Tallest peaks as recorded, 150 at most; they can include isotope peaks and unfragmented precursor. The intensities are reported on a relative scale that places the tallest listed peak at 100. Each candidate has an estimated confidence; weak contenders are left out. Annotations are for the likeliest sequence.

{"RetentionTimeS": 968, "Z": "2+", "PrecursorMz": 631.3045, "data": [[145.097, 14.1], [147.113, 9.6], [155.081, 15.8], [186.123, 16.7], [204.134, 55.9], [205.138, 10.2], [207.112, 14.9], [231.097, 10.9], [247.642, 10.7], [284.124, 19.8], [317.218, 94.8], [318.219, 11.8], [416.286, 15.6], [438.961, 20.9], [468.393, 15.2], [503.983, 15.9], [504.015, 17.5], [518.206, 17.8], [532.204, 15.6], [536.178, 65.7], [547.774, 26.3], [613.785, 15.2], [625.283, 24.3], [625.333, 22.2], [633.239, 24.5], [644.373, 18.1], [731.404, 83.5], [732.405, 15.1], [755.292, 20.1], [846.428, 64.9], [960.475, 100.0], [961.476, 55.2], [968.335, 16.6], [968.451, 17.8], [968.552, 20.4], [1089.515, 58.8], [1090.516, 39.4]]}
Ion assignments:
y1 +K	147.113
y2 +G	204.134
y3 +L	317.218
y4 +V	416.286
y6 +NN	644.373
y7 +S	731.404
y8 +D	846.428
y9 +N	960.475
y10 +E	1089.515
y2-18	186.123
b2-18	155.081
b3-18	284.124
a2	145.097
int TE	231.097
y2+i	205.138
y3+i	318.219
y7+i	732.405
y9+i	961.476
y10+i	1090.516
ID: ATENDSNNVLGK (confidence 99%)
PTMs: none
Chemical formula: C50H84N16O22
Theoretical neutral mass: 1260.5946 Da
Intensity explained: 65%
Order not shown by the fragments: A1-T2

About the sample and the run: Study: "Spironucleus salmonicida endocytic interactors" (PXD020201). The analysed material came from Spironucleus salmonicida. Experimental condition: extract: native anti-HA co-immunoprecipitation eluate. Proteolytic enzyme: trypsin. Instrument: Orbitrap Fusion Lumos.